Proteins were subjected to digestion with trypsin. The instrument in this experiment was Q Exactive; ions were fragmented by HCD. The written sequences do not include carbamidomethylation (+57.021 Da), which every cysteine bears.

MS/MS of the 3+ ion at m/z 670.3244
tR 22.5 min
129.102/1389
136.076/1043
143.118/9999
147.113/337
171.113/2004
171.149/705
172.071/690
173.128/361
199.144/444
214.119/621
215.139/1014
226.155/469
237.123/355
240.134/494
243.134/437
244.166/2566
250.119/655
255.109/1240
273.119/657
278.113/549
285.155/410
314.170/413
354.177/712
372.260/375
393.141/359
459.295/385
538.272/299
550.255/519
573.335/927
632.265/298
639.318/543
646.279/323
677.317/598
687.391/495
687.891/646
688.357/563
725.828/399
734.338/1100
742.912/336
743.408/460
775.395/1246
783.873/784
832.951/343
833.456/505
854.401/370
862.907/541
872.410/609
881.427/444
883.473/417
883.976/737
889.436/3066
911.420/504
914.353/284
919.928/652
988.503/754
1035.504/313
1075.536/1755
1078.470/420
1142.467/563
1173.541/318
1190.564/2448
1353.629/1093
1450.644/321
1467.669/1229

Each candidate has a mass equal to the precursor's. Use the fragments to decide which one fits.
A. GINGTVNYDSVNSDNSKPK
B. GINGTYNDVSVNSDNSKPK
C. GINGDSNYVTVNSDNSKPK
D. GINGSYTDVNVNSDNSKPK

A: GINGTVNYDSVNSDNSKPK. Number of matched b and y ions: 21 for A, 16 for B, 13 for C and 13 for D.

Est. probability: 99%
Fragment matches:
- 129.102: y1-H2O
- 136.076: Imm-Y
- 143.118: a2
- 147.113: y1
- 171.113: b2
- 172.071: internal NG
- 214.119: internal VN
- 226.155: y2-H2O
- 244.166: y2
- 250.119: internal NY-CO
- 255.109: internal NGT-H2O
- 273.119: internal NGT
- 278.113: internal NY
- 285.155: b3
- 372.260: y3
- 393.141: internal NYD
- 459.295: y4
- 538.272: y10(2+)
- 573.335: y5
- 677.317: y12(2+)
- 688.357: y6
- 725.828: y13-NH3(2+)
- 734.338: y13(2+)
- 775.395: y7
- 783.873: y14(2+)
- 854.401: y16-NH3(2+)
- 862.907: y16(2+)
- 872.410: y8-NH3
- 889.436: y8
- 911.420: y17-NH3(2+)
- 919.928: y17(2+)
- 988.503: y9
- 1075.536: y10
- 1173.541: y11-NH3
- 1190.564: y11
- 1353.629: y12
- 1450.644: y13-NH3
- 1467.669: y13